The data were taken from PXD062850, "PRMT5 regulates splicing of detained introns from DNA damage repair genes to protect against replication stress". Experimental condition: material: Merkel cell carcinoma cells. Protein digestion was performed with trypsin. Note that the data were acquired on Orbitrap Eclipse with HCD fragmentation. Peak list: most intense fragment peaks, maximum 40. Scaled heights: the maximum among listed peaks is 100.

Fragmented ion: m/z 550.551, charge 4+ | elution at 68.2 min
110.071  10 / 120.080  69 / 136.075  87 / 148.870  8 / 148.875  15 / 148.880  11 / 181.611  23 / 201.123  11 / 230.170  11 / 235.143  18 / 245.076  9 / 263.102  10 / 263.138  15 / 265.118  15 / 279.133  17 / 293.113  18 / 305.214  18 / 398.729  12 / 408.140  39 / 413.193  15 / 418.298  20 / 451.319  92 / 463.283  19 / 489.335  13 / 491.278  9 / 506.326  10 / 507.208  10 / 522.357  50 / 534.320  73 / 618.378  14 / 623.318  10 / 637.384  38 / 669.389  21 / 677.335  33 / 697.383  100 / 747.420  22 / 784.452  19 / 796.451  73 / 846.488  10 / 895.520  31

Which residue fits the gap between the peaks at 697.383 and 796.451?
Taking the difference yields 99.068, in agreement with valine (V), residue mass 99.068.

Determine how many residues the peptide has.
Residues: 14.

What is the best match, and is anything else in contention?
1) [TMTpro]-GTAYVVYEDIFDAK[TMTpro] [very high]

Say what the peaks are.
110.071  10 [?] / 120.080  69 [imm(F)] / 136.075  87 [imm(Y)] / 148.870  8 [?] / 148.875  15 [?] / 148.880  11 [?] / 181.611  23 [?] / 201.123  11 [?] / 230.170  11 [?] / 235.143  18 [YV-CO internal] / 245.076  9 [ED internal] / 263.102  10 [FD internal] / 263.138  15 [YV internal] / 265.118  15 [YE-CO internal] / 279.133  17 [?] / 293.113  18 [YE internal] / 305.214  18 [cleaved tag] / 398.729  12 [?] / 408.140  39 [YED internal] / 413.193  15 [?] / 418.298  20 [?] / 451.319  92 [y1] / 463.283  19 [b2] / 489.335  13 [?] / 491.278  9 [?] / 506.326  10 [a3] / 507.208  10 [VYED internal] / 522.357  50 [y2] / 534.320  73 [b3] / 618.378  14 [?] / 623.318  10 [?] / 637.384  38 [y3] / 669.389  21 [a4] / 677.335  33 [?] / 697.383  100 [b4] / 747.420  22 [?] / 784.452  19 [y4] / 796.451  73 [b5] / 846.488  10 [?] / 895.520  31 [b6]